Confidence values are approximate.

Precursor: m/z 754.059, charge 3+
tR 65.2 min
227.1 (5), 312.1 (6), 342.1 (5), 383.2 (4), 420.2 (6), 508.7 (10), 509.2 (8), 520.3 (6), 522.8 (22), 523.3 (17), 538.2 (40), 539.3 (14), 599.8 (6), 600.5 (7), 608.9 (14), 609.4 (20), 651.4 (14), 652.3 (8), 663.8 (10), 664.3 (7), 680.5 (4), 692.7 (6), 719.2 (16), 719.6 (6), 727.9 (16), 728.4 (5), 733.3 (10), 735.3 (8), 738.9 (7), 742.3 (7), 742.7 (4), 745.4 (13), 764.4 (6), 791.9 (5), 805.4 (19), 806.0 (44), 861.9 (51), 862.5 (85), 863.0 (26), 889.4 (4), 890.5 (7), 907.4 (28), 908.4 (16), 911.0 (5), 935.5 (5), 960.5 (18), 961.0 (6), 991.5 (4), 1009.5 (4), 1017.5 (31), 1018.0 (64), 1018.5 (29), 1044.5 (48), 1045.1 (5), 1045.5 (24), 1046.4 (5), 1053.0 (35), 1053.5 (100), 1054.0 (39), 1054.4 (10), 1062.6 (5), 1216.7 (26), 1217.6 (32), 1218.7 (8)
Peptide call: [TMTpro]-DNNTSAHPGQGLILPVDAH
Probability correct: 0.99
Modified residues: a TMTpro tag on the N-terminus
Theoretical neutral mass: 2259.1568 Da
Intensity explained: 48%
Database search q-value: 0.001
Protein's organism: Streptomyces formicae
Observed mass: 2259.155 Da
Specificity: one end was not made by the enzyme
Residues the ladder does not order: N2-A6, P8-G9, G11-L12, P15-V16
Ion assignments:
| m/z | ion |
|---|---|
| 227.1 | y2 |
| 342.1 | y3 |
| 538.2 | y5 |
| 651.4 | y6 |
| 764.4 | y7 |
| 1062.6 | y10 |
| 1216.7 | y12 |
| 608.9 | y12²⁺ |
| 420.2 | b1 |
| 907.4 | b6 |
| 1044.5 | b7 |
| 663.8 | b10²⁺ |
| 805.4 | b13²⁺ |
| 861.9 | b14²⁺ |
| 960.5 | b16²⁺ |
| 1018.0 | b17²⁺ |
| 1053.5 | b18²⁺ |
| 520.3 | y5-H2O |
| 889.4 | b6-H2O |
| 890.5 | b6-NH3 |
| 522.8 | b7²⁺ or y10-H2O²⁺ |
| 539.3 | y5 isotope |
| 652.3 | y6 isotope |
| 908.4 | b6 isotope |

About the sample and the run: Sample species: Streptomyces formicae. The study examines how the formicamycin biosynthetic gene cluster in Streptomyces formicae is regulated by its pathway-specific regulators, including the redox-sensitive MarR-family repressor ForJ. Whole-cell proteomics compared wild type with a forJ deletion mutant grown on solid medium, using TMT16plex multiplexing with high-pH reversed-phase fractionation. Conditions of this sample: material: whole-cell biomass; medium: SFM agar; time: 5 days growth. Enzyme used for proteolysis: trypsin. MS instrument: Orbitrap Eclipse | fragmentation: CID. The fragment scans are low resolution (about ±0.5 m/z).